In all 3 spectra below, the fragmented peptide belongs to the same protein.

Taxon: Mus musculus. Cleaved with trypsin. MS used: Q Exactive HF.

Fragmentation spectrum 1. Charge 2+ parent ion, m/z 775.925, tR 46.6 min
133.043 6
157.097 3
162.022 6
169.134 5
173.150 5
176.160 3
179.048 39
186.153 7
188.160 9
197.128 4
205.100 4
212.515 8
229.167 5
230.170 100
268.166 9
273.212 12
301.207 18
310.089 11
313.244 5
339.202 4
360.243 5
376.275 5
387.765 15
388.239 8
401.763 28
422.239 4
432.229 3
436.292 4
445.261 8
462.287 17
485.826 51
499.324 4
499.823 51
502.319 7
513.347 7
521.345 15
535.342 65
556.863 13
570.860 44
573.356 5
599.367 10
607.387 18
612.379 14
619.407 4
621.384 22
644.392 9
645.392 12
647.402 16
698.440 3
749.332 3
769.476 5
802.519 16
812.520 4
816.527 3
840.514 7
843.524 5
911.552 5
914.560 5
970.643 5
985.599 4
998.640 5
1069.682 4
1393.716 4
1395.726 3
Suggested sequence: (tmt)-ASGK(tmt)PVAATMC(cam)
Match confidence: 99%
Labelled peaks:
133.043	immonium C(cam)
169.134	internal-PV-CO
179.048	y1
197.128	internal-PV
230.170	whole tag
268.166	internal-PVA
273.212	a1
301.207	b1
310.089	y2
339.202	internal-PVAA
360.243	a2
388.239	b2
445.261	b3
499.823	b6^2
502.319	internal-SGK(tmt)
535.342	b7^2
570.860	b8^2
599.367	internal-SGK(tmt)P
612.379	b9-H2O^2
621.384	b9^2
749.332	y7
802.519	b4
970.643	a6
998.640	b6
1069.682	b7

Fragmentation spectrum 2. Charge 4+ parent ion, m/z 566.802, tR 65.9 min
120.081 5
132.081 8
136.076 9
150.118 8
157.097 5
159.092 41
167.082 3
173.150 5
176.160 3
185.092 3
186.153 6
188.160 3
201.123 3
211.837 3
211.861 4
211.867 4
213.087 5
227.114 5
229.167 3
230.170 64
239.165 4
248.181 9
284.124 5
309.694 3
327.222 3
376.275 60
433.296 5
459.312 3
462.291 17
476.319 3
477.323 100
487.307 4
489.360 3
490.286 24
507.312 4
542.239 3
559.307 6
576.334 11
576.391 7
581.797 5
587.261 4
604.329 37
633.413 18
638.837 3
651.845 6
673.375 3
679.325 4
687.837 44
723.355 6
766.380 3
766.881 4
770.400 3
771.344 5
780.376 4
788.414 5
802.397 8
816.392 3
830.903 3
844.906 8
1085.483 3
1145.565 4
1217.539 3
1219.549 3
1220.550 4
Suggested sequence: (tmt)-PYNPSMSRPDAWGVTK(tmt)
Match confidence: 99%
Labelled peaks:
136.076	immonium Y
157.097	internal-GV
159.092	immonium W
167.082	internal-PS-H2O
185.092	internal-PS
201.123	internal-VT
213.087	internal-PD
230.170	whole tag
239.165	y2^2
284.124	internal-PDA
327.222	b1
376.275	y1
459.312	y2-H2O
462.291	a2
477.323	y2
490.286	b2
576.334	a3
576.391	y3
581.797	b8^2
604.329	b3
633.413	y4
673.375	y10^2
679.325	b10-NH3^2
687.837	b10^2
723.355	b11^2
770.400	b5-H2O
788.414	b5
816.392	b12^2
844.906	b13^2
1145.565	b8-NH3

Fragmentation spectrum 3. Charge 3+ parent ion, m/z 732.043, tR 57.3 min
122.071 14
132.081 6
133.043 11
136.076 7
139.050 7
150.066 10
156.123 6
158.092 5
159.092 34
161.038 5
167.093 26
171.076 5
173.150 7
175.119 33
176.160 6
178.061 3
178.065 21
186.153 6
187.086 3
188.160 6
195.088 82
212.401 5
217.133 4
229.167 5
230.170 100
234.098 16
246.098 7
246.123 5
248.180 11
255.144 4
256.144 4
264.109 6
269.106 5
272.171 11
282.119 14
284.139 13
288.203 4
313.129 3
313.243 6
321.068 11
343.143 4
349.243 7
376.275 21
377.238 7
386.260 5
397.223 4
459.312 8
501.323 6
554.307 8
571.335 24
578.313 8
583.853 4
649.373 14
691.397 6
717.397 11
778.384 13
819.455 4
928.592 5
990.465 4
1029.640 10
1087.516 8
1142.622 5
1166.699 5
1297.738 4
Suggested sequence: HGSWGSGLDMHTK(tmt)PWIR
Match confidence: 99%
Labelled peaks:
158.092	y1-NH3
159.092	immonium W
167.093	a2
175.119	y1
195.088	b2
230.170	whole tag
264.109	b3-H2O
282.119	b3
288.203	y2
397.223	internal-PWI
554.307	y4-NH3
571.335	y4
583.853	y7^2
649.373	y8^2
928.592	y5
1029.640	y6
1166.699	y7
1297.738	y8

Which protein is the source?
Betaine--homocysteine S-methyltransferase 1 (Bhmt, O35490).

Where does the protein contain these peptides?
ASGKPVAATMC (176-186), HGSWGSGLDMHTKPWIR (328-344), PYNPSMSRPDAWGVTK (362-377).

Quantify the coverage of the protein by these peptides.
Of the 407 residues in the protein, the peptides cover 44, or 11%.